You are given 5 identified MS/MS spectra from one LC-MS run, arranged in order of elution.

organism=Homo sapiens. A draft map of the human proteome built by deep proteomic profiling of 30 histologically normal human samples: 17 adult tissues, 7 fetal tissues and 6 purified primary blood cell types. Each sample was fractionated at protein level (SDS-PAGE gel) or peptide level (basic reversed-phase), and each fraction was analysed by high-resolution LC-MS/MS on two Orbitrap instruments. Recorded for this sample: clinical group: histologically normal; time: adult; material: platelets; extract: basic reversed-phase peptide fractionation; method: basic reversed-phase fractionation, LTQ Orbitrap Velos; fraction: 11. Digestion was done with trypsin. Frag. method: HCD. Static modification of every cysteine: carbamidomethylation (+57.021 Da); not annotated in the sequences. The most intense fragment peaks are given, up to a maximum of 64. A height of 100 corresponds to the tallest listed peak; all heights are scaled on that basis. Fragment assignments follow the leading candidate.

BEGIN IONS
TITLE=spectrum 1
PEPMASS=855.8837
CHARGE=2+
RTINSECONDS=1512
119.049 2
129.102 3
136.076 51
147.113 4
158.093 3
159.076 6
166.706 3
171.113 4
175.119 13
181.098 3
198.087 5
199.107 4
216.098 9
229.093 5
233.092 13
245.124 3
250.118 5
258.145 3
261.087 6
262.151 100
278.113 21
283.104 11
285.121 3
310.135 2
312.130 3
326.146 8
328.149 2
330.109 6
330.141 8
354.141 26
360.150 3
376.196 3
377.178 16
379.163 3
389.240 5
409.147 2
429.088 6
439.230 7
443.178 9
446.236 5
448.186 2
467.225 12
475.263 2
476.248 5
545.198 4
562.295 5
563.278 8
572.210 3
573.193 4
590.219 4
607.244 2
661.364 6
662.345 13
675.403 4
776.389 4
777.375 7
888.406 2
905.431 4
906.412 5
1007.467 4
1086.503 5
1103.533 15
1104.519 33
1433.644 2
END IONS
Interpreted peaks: 175.12 is y1, 262.15 is y2, 377.18 is y3, 476.25 is y4, 563.28 is y5, 662.35 is y6, 777.38 is y7, 906.41 is y8, 1007.47 is y9, 1104.52 is y10, 1433.64 is y14, 278.11 is b2, 379.16 is b3, 607.24 is b6, 158.09 is y1-NH3, 245.12 is y2-NH3, 360.15 is y3-NH3, 888.41 is y8-H2O, 1086.50 is y10-H2O, 261.09 is b2-NH3, 590.22 is b6-NH3, 250.12 is a2, 159.08 is internal-TG, 171.11 is internal-PT-CO, 181.10 is internal-PT-H2O, 198.09 is internal-NT-H2O, 199.11 is internal-PT, 216.10 is internal-NT, 229.09 is internal-GGN, 326.15 is internal-GGNP, 328.15 is internal-PTE, 330.14 is internal-NTGG, 443.18 is internal-PTED, 136.08 is Imm-Y
Leading candidate: YNTGGNPTEDVSVN[Deamidated]SR
Posterior probability: 0.99
Other candidates: none found
Explained intensity: 69% | Taxon: Homo sapiens

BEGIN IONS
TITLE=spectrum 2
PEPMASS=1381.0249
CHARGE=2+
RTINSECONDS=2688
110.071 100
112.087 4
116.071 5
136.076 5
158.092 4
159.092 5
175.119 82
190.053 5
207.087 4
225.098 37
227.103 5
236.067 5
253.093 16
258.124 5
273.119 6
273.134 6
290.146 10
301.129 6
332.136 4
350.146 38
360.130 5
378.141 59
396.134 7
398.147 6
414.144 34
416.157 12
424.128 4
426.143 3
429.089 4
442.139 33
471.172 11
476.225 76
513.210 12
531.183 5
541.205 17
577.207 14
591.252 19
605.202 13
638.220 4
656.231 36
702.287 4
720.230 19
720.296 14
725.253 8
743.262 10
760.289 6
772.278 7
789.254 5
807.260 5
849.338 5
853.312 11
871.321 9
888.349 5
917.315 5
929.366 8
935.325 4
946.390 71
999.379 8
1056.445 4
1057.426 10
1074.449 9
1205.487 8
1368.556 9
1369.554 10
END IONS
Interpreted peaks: 175.12 is y1, 290.15 is y2, 476.23 is y3, 591.25 is y4, 720.30 is y5, 849.34 is y6, 946.39 is y7, 1074.45 is y8, 1205.49 is y9, 1368.56 is y10, 190.05 is b1, 442.14 is b3, 605.20 is b4, 720.23 is b5, 807.26 is b6, 935.33 is b7, 158.09 is y1-NH3, 273.12 is y2-NH3, 702.29 is y5-H2O, 929.37 is y7-NH3, 1056.45 is y8-H2O, 1057.43 is y8-NH3, 378.14 is b3-CH4SO, 424.13 is b3-H2O, 541.21 is b4-CH4SO, 656.23 is b5-CH4SO, 743.26 is b6-CH4SO, 789.25 is b6-H2O, 871.32 is b7-CH4SO, 917.32 is b7-H2O, 999.38 is b8-CH4SO, 414.14 is a3, 577.21 is a4, 225.10 is internal-DH-CO, 227.10 is internal-PE, 253.09 is internal-DH, 273.13 is internal-HY-CO, 301.13 is internal-HY, 416.16 is internal-DHY, 471.17 is internal-PEED, 531.18 is internal-DHYD, 772.28 is internal-PEEDWD, 110.07 is Imm-H, 112.09 is Imm-R-NH3, 136.08 is Imm-Y, 159.09 is Imm-W, 1369.55 is y10 isotope
Leading candidate: [Acetyl]-M[Oxidation]DHYDSQQTNDYMQPEEDWDR
Posterior probability: 0.99
Other candidates: none found
Explained intensity: 87% | Taxon: Homo sapiens

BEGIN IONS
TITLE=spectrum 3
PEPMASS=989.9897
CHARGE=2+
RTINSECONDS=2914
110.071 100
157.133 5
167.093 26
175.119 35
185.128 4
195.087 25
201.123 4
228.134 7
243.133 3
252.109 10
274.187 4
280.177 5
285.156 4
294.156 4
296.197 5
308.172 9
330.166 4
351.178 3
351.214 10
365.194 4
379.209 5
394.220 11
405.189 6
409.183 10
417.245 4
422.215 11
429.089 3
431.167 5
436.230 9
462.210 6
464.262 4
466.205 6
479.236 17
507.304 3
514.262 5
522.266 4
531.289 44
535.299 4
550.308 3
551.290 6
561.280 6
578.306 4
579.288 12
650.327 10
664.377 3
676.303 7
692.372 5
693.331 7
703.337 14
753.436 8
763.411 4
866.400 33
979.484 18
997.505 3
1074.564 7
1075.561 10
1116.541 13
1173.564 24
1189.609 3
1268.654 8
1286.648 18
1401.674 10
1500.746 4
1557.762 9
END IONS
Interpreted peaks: 175.12 is y1, 417.25 is y3, 531.29 is y4, 703.34 is y6, 866.40 is y7, 979.48 is y8, 1116.54 is y9, 1173.56 is y10, 1286.65 is y11, 1401.67 is y12, 1500.75 is y13, 1557.76 is y14, 228.13 is b2, 285.16 is b3, 422.22 is b4, 479.24 is b5, 578.31 is b6, 693.33 is b7, 514.26 is y4-NH3, 394.22 is a4, 550.31 is a6, 167.09 is internal-GH-CO, 195.09 is internal-GH, 243.13 is internal-LE, 252.11 is internal-GHG, 294.16 is internal-HGV, 308.17 is internal-LGH, 351.18 is internal-GHGV, 365.19 is internal-LGHG, 409.18 is internal-HGVD, 110.07 is Imm-H
Leading candidate: [Carbamyl]-ALGHGVDLGHIYGDNLER
Posterior probability: 0.99
Other candidates: none found
Explained intensity: 72% | Taxon: Homo sapiens

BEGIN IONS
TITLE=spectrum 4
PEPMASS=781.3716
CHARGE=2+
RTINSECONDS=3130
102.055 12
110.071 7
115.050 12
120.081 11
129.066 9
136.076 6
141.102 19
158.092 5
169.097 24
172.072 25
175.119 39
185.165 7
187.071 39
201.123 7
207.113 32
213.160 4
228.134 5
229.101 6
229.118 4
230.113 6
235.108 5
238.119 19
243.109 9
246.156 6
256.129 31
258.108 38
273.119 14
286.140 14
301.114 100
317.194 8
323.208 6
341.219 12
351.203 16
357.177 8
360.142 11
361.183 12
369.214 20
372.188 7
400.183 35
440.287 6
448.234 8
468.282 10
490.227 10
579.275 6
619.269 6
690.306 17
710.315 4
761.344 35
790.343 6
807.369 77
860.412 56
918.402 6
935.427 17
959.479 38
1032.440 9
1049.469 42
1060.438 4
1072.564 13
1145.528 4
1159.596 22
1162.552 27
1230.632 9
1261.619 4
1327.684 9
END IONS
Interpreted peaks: 175.12 is y1, 246.16 is y2, 317.19 is y3, 448.23 is y4, 579.28 is y5, 710.32 is y6, 807.37 is y7, 935.43 is y8, 1049.47 is y9, 1162.55 is y10, 1261.62 is y11, 115.05 is b1, 172.07 is b2, 301.11 is b3, 400.18 is b4, 158.09 is y1-NH3, 790.34 is y7-NH3, 918.40 is y8-NH3, 1032.44 is y9-NH3, 1145.53 is y10-NH3, 273.12 is a3, 372.19 is a4, 185.17 is internal-VI-CO, 187.07 is internal-GE, 201.12 is internal-EV-CO, 213.16 is internal-VI, 228.13 is internal-IN, 229.10 is internal-PM, 229.12 is internal-EV, 243.11 is internal-NQ, 286.14 is internal-GEV, 360.14 is internal-PMM, 102.06 is Imm-E
Leading candidate: [Carbamyl]-AGEVINQPMMMAAR
Posterior probability: 0.99
Other candidates: none found
Explained intensity: 53% | Taxon: Homo sapiens

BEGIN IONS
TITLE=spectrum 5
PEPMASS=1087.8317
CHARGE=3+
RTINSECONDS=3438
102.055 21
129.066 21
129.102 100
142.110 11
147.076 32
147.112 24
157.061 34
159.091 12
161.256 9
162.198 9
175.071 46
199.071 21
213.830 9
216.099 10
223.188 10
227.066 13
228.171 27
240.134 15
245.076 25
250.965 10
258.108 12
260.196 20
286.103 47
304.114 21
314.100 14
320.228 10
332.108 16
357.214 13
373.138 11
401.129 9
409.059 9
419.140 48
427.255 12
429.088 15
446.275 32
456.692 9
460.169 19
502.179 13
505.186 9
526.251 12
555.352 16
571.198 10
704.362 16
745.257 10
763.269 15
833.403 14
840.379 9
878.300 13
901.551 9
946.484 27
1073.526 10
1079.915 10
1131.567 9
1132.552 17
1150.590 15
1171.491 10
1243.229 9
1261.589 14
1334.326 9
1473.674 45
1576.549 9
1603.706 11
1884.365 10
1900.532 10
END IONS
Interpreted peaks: 147.11 is y1, 260.20 is y2, 446.28 is y3, 704.36 is y5, 833.40 is y6, 946.48 is y7, 1132.55 is y9, 1261.59 is y10, 1473.67 is y12, 175.07 is b2, 304.11 is b3, 419.14 is b4, 763.27 is b7, 878.30 is b8, 129.10 is y1-H2O, 157.06 is b2-H2O, 286.10 is b3-H2O, 401.13 is b4-H2O, 745.26 is b7-H2O, 147.08 is a2, 216.10 is internal-SQ, 227.07 is internal-EN[Deamidated]-H2O, 228.17 is internal-VK, 245.08 is internal-EN[Deamidated], 258.11 is internal-QE, 314.10 is internal-SEN[Deamidated]-H2O, 332.11 is internal-SEN[Deamidated], 357.21 is internal-VKE, 373.14 is internal-QED, 427.26 is internal-EVVV, 460.17 is internal-EN[Deamidated]SQ, 502.18 is internal-EDQE, 102.06 is Imm-E, 159.09 is Imm-W
Leading candidate: SSEN[Deamidated]SQEDQEVVVVKEPDEGELEEEWLK
Posterior probability: 0.85
Other candidates: SSENSQ[Deamidated]EDQEVVVVKEPDEGELEEEWLK (0.15)
Explained intensity: 71% | Taxon: Homo sapiens